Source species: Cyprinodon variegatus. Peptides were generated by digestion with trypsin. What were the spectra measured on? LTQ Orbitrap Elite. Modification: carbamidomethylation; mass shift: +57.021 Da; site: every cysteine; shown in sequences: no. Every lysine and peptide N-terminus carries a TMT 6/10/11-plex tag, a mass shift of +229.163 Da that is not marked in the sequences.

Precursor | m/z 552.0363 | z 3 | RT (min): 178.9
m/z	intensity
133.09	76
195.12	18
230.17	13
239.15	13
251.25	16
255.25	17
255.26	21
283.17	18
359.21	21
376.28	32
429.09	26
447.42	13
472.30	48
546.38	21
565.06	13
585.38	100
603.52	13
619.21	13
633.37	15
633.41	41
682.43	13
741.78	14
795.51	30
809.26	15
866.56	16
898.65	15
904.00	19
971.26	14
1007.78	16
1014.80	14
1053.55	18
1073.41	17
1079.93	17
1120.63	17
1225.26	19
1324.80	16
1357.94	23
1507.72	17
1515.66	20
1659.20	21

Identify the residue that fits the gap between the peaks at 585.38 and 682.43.
The residue mass of proline (P) is 97.05, which matches the gap of 97.05.

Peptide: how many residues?
Length: 11 residues.

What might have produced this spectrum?
  ELLPILISGIK (very high)

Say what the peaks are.
230.17: tag ion, 359.21: b_1, 376.28: y_1, 472.30: b_2, 546.38: y_3, 585.38: b_3, 633.41: y_4, 682.43: b_4, 795.51: b_5